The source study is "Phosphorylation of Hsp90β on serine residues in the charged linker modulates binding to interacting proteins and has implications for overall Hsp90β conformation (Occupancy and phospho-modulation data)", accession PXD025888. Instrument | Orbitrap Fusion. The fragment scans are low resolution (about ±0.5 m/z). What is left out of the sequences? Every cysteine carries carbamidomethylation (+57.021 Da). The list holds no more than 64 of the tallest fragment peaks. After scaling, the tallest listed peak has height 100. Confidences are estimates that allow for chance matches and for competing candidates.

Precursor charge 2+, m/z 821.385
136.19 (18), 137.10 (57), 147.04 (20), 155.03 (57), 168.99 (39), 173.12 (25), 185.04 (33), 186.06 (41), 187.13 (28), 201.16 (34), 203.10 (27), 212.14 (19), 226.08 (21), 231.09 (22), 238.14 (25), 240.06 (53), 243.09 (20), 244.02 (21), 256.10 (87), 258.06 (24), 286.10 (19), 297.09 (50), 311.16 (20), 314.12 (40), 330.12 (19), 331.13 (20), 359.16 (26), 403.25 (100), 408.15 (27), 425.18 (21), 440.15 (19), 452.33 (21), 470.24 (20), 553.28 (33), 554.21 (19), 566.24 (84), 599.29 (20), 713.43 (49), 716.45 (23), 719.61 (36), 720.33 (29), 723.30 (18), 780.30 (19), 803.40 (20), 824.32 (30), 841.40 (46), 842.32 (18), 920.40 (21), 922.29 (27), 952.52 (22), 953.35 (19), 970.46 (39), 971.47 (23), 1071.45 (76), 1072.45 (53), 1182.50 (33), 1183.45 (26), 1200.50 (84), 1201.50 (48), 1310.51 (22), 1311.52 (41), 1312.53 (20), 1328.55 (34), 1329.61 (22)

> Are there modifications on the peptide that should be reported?
Yes. To be listed: a heavy SILAC label on K13.

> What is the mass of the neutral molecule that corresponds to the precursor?
A neutral mass of 1640.755 Da follows from (m/z − 1.00728) × 2.

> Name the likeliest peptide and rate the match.
ANQQETEQFYFTK[Label:13C(6)15N(2)] [firm]

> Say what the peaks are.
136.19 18 ?
137.10 57 y1-H2O
147.04 20 ?
155.03 57 y1
168.99 39 b2-NH3
173.12 25 ?
185.04 33 ?
186.06 41 b2
187.13 28 ?
201.16 34 ?
203.10 27 ?
212.14 19 ?
226.08 21 ?
231.09 22 ?
238.14 25 y2-H2O
240.06 53 ?
243.09 20 ?
244.02 21 ?
256.10 87 y2
258.06 24 ?
286.10 19 a3
297.09 50 b3-NH3
311.16 20 ?
314.12 40 b3
330.12 19 ?
331.13 20 ?
359.16 26 ?
403.25 100 y3
408.15 27 ?
425.18 21 b4-NH3
440.15 19 ?
452.33 21 ?
470.24 20 ?
553.28 33 b5-H2O
554.21 19 ?
566.24 84 y4
599.29 20 ?
713.43 49 y5
716.45 23 ?
719.61 36 ?
720.33 29 ?
723.30 18 ?
780.30 19 ?
803.40 20 ?
824.32 30 ?
841.40 46 y6
842.32 18 y6 iso1
920.40 21 ?
922.29 27 ?
952.52 22 y7-H2O
953.35 19 ?
970.46 39 y7
971.47 23 y7 iso1
1071.45 76 y8
1072.45 53 y8 iso1
1182.50 33 ?
1183.45 26 ?
1200.50 84 y9
1201.50 48 y9 iso1
1310.51 22 y10-H2O
1311.52 41 ?
1312.53 20 ?
1328.55 34 y10
1329.61 22 y10 iso1

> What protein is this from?
SLIT-ROBO Rho GTPase-activating protein 2 (SRGAP2, O75044), residues 441 to 453.

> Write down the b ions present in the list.
b2 and b3.

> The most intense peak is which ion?
The peak at m/z 403.25 comes from y3, that is, the last 3 residues (FTK), charge 1+.